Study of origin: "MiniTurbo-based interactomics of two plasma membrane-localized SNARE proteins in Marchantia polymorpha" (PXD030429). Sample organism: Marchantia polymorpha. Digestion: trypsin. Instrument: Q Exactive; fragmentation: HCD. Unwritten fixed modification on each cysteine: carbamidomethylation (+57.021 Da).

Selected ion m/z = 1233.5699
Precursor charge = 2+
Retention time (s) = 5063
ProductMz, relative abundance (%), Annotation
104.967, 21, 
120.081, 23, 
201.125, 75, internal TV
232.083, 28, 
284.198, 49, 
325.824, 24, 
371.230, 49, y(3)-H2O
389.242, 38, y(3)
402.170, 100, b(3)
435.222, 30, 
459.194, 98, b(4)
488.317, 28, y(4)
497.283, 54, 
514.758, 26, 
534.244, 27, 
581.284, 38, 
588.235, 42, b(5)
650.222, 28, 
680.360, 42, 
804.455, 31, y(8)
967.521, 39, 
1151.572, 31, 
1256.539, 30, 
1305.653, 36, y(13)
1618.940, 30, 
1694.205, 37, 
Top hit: [Acetyl]-MDIGESSVDNASAVEDGGTTVEIK (confidence 90%)
Elemental formula: C100H164N26O44S; Calculated mass: 2465.1115 Da; Share of listed intensity explained: 47%; Cleavages seen: 7 of 23; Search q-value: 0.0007; Neutral mass: 2465.125 Da; Stretches of unproven order: M1-I3, S6-A11, S12-D16, G17-T20, E22-K24